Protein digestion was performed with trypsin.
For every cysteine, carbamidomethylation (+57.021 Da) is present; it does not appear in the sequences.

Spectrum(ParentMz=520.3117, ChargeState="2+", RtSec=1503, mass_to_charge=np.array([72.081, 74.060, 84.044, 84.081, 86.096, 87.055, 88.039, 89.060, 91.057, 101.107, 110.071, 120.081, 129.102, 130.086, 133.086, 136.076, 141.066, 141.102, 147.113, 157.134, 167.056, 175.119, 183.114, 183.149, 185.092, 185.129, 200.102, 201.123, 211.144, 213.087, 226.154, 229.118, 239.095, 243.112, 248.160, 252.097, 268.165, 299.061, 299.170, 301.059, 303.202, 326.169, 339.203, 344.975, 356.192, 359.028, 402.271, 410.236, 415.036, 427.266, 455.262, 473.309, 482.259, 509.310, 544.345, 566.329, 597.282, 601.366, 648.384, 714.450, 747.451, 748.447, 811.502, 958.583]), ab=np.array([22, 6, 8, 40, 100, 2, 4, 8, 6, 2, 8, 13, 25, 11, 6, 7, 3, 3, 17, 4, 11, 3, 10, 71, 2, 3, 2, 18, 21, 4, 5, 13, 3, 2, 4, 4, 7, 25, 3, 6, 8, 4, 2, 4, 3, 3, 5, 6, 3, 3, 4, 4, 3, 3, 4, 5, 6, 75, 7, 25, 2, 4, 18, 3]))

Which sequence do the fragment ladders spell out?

Precursor: m/z 520.3117; charge: 2+; neutral mass: 1038.609 Da.

y series read C-terminus first; origin at water plus a proton (19.018):
y1 147.113: +128.095 = K
y(n) 303.202: +156.089 = maybe R, or G + V; order not shown
y(n) 402.271: +99.069 = V
y(n) 473.309: +71.038 = A
y(n) 544.345: +71.036 = A
y(n) 601.366: +57.021 = G
y(n) 714.450: +113.084 = L/I
y(n) 811.502: +97.052 = P
What is left from the last y ion to MH+: 228.11 = maybe D + L/I, or E + V; order not shown

b series, reading in from the N-terminus, initial value a proton (1.007):
b2 229.118: +228.111 = maybe D + L/I, or E + V, or M + P; order not shown
b3 326.169: +97.051 = P

What the steps support is <228.111>PLGAAV<156.089>K; they leave the rest open. Each L may be isoleucine.

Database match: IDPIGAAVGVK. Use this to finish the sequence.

228.111 = ID (calculated 228.111)
156.089 = GV (calculated 156.090)
The peptide's calculated mass is 1038.607 Da.

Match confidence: high, 99%
Assignments:
72.081,imm V
84.081,imm K-NH3
86.096,imm L/I
88.039,imm D
101.107,imm K
129.102,y_1-H2O
130.086,y_1-NH3
147.113,y_1
183.149,int PI-CO
185.092,int DP-CO
200.102,int GAA
201.123,a_2
211.144,int PI
213.087,int DP
229.118,b_2
268.165,int PIG
299.170,int GAAV
303.202,y_3
326.169,b_3
339.203,int PIGA
402.271,y_4
410.236,int PIGAA
473.309,y_5
509.310,int PIGAAV
544.345,y_6
601.366,y_7
714.450,y_8
811.502,y_9